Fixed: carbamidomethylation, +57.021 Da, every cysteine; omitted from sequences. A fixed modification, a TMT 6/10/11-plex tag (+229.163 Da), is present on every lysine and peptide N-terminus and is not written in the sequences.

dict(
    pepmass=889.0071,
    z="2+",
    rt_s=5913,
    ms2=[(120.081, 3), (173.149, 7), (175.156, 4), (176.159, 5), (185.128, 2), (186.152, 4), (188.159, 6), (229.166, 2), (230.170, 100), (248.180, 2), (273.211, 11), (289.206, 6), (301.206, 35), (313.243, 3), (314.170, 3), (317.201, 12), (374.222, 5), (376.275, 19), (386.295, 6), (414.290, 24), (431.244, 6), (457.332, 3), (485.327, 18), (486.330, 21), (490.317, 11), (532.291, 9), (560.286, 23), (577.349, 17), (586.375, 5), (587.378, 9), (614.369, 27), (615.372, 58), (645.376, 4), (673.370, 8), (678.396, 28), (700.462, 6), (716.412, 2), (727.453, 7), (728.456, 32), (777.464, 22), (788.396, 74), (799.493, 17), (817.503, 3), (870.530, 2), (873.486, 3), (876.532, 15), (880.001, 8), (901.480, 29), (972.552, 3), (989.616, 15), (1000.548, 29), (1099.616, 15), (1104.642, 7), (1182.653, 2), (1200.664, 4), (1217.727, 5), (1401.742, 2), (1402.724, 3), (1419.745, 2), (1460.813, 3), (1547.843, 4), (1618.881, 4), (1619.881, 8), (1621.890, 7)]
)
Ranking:
#1 SGGELDIVVTSNK: 0.99
Modified residues: only the fixed ones
Theoretical neutral mass: 1776.0035 Da
Precursor mass error: -2.2 ppm
Share of listed intensity explained: 58%
Bonds covered: 12 of 12
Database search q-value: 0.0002
From protein: Protein PRRC1 (Prrc1, Q3UPH1)
Position in protein: 252-264
Residues whose order the peaks leave open: none
Marked peaks:
230.17  intact tag
788.40  b6
1000.55  b8
901.48  b7
678.40  y4
560.29  b4
777.46  y5
376.28  y1
577.35  y3
876.53  y6
1099.62  b9
989.62  y7
317.20  b1
490.32  y2
532.29  a4
673.37  b5
880.00  precursor-H2O 2+
1104.64  y8
289.21  a1
431.24  b3
374.22  b2
1217.73  y9
1200.66  b10
645.38  a5
972.55  a8
873.49  a7
1460.81  y12
1182.65  b10-H2O
1401.74  b12

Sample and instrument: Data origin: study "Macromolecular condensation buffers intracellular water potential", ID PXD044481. Organism: Mus musculus. Sample conditions: material: primary lung fibroblasts; tmt channels: control, hypoosmotic, hyperosmotic, low temperature, high temperature (duplicates) mixed in one run. The proteins were cleaved with trypsin. Mass spectrometer: Q Exactive. Fragmentation method: HCD.